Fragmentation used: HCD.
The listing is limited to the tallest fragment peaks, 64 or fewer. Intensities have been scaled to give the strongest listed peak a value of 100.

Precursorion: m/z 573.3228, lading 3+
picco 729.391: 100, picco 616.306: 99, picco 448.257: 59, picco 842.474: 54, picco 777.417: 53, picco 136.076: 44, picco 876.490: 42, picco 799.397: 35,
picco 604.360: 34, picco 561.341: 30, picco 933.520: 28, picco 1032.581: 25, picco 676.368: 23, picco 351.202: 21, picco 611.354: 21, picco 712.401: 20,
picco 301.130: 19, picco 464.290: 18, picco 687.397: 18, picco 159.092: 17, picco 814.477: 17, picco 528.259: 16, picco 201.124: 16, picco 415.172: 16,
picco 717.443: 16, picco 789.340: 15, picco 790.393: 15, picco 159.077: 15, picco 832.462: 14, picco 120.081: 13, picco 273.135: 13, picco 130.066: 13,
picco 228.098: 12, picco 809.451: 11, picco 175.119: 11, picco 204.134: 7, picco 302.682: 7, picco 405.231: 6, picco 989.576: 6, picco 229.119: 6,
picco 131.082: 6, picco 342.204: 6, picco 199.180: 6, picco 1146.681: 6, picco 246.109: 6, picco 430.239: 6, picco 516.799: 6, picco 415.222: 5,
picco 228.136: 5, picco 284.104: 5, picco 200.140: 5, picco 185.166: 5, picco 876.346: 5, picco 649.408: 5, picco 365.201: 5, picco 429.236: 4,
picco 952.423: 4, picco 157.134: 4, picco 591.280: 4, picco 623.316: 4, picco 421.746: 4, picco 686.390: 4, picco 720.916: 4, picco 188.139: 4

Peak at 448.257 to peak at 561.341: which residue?
The difference is 113.084, which corresponds to leucine or isoleucine (L/I), residue mass 113.084.

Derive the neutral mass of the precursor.
It comes to 1716.947 Da, via (m/z − 1.00728) × 3.

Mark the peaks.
{"y2": 204.134, "y3": 351.202, "y4": 448.257, "y5": 561.341, "y6": 676.368, "y7": 777.417, "y8": 876.490, "y9": 989.576, "b6": 616.306, "b7": 729.391, "b7++": 365.201, "b8": 842.474, "b8++": 421.746, "y8-NH3++": 430.239, "a8": 814.477, "internal-TG-CO": 131.082, "internal-TG": 159.077, "internal-VT": 201.124, "internal-TGS-H2O": 228.098, "internal-DI": 229.119, "internal-TGS": 246.109, "internal-DII": 342.204, "internal-SVDI": 415.222, "internal-IVTD": 429.236, "immonium F": 120.081}

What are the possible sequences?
{"RTGSVDIIVTDLPFGK": 0.99}

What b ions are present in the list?
b6, b7 and b8.